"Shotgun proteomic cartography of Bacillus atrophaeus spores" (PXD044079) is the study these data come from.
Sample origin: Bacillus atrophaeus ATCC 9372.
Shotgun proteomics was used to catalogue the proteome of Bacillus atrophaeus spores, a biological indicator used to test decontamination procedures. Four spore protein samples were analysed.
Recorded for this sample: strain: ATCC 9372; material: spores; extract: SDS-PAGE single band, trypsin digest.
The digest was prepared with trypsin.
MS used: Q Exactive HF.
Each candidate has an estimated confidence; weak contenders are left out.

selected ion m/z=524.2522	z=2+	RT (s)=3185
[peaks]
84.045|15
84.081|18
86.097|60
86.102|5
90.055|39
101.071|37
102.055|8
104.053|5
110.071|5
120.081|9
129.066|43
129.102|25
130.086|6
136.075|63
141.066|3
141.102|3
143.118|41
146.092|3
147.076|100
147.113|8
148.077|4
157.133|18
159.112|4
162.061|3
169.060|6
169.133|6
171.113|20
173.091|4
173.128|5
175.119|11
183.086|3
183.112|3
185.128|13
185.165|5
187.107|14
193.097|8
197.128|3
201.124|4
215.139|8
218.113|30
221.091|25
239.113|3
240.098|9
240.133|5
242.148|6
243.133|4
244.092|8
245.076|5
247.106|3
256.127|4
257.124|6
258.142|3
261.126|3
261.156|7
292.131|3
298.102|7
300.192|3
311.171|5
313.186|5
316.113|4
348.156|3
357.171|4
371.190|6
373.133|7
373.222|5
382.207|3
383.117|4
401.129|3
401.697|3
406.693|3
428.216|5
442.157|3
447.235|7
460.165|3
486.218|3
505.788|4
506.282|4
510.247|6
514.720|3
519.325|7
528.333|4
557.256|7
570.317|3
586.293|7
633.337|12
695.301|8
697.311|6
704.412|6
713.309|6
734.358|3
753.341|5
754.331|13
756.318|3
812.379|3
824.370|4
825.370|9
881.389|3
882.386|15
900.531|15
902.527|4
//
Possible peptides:
1) ALQDESSVAGA (prob. 0.99)
Formula: C42H70N12O19
Precursor error: +1.7 ppm
Share of listed intensity explained: 41%
Bonds covered: 7 of 10
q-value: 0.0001
Protein: Alanine dehydrogenase (BATR1942_13785, A0ABM5M0W5)
Location: 368-378
Organism: Bacillus atrophaeus
Observed mass: 1046.490 Da
Identified fragments:
147.076	y2
86.097	immonium L/I
129.066	y2-H2O
90.055	y1
101.071	immonium Q
218.113	y3
157.133	a2
84.045	immonium E-H2O
185.128	b2
102.055	immonium E
557.256	b5
373.133	internal-QDE
713.309	b7-H2O
428.216	b4
240.133	internal-SVA-H2O
313.186	b3
148.077	y2 isotope
460.165	internal-QDES
812.379	b8-H2O
486.218	internal-LQDE
258.142	internal-SVA